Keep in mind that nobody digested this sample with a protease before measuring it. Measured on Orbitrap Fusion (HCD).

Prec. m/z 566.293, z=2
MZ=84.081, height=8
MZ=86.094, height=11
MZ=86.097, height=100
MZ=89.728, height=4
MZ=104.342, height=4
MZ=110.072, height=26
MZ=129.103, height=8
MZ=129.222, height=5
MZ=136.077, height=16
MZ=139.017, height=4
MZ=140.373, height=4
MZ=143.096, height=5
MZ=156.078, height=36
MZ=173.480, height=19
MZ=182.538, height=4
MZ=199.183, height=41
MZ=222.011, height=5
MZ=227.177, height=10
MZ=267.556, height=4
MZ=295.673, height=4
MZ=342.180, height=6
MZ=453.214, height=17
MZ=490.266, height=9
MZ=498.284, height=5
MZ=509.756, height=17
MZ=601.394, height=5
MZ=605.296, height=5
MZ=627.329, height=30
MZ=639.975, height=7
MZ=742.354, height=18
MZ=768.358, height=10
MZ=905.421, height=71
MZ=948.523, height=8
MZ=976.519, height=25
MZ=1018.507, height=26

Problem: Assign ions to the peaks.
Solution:
156.078	y1 +H
342.180	y3 +SV
498.284	y4 +R
627.329	y5 +E
742.354	y6 +D
905.421	y7 +Y
453.214	y7++
1018.507	y8 +L
509.756	y8++
227.177	b2 +IL
976.519	b8
199.183	a2
948.523	a8
86.097	immonium L/I
110.072	immonium H
136.077	immonium Y

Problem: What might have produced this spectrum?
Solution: ILYDERSVH [confident, 99%]

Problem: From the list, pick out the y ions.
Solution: y1, y3, y4, y5, y6, y7 and y8.

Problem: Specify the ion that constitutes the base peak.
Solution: At m/z 86.097 the ion is immonium L/I, which denotes the immonium ion of leucine or isoleucine.

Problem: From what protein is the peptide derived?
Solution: Proteasome subunit alpha type-2 (PSMA2, P25787), residues 55 to 63.

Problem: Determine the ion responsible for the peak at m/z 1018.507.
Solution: Assignment for m/z 1018.507: y8, i.e. the last 8 residues (LYDERSVH), charge 1+.